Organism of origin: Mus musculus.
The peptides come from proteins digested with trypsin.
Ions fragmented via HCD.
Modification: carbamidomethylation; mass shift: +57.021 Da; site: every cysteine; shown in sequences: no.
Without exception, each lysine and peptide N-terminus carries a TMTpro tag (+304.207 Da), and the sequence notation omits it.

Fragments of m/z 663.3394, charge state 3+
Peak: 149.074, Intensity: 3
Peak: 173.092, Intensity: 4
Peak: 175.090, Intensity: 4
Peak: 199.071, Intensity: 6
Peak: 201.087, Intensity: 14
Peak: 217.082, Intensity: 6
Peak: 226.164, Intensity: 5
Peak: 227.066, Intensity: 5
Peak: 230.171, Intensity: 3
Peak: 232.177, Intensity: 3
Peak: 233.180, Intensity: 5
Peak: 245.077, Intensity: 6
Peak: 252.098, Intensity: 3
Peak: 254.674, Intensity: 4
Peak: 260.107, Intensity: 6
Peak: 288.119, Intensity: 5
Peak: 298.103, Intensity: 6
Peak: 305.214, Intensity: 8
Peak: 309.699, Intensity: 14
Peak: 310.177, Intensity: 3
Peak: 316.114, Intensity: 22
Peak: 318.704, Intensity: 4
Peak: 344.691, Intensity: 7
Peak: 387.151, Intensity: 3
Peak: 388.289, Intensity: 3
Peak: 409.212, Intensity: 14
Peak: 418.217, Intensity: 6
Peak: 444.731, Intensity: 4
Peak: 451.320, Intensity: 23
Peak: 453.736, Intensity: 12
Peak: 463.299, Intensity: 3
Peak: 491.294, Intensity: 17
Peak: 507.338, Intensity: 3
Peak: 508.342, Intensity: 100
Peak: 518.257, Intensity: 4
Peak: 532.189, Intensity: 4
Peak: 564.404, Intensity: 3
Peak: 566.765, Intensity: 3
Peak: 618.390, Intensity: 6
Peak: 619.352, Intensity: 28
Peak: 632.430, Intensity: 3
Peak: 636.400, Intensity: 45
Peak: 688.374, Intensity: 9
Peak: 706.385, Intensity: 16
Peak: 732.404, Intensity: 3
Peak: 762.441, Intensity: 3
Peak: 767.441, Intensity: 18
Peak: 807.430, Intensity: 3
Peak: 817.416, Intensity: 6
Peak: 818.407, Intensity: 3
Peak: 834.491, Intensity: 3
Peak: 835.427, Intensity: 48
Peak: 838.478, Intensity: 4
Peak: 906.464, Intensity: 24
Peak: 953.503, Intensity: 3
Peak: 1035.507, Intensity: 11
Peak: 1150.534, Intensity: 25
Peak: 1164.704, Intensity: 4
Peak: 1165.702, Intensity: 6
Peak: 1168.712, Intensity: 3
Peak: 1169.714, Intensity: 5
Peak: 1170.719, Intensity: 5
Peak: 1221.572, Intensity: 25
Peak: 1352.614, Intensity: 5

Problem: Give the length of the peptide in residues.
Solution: It has 12 residues.

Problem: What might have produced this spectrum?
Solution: WQSEAEDAMQGK 99%

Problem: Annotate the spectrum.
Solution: 451.32 y1 +K, 226.16 y1^2, 508.34 y2 +G, 254.67 y2^2, 636.40 y3 +Q, 318.70 y3^2, 767.44 y4 +M, 838.48 y5 +A, 953.50 y6 +D, 491.29 b1 +W, 619.35 b2 +Q, 706.39 b3 +S, 835.43 b4 +E, 906.46 b5 +A, 1035.51 b6 +E, 1150.53 b7 +D, 1221.57 b8 +A, 1352.61 b9 +M, 618.39 y3-H2O, 688.37 b3-H2O, 817.42 b4-H2O, 818.41 b4-NH3, 463.30 a1, 807.43 a4, 173.09 int. EA-CO, 199.07 int. SE-H2O, 201.09 int. EA, 217.08 int. SE, 227.07 int. ED-H2O, 245.08 int. ED, 260.11 int. MQ, 288.12 int. SEA, 298.10 int. AED-H2O, 316.11 int. AED, 387.15 int. AEDA, 305.21 intact tag

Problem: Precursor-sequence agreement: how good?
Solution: Since the calculated m/z is 663.3395, the error works out to -0.1 ppm.

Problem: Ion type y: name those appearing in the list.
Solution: y1, y2, y3, y4, y5 and y6.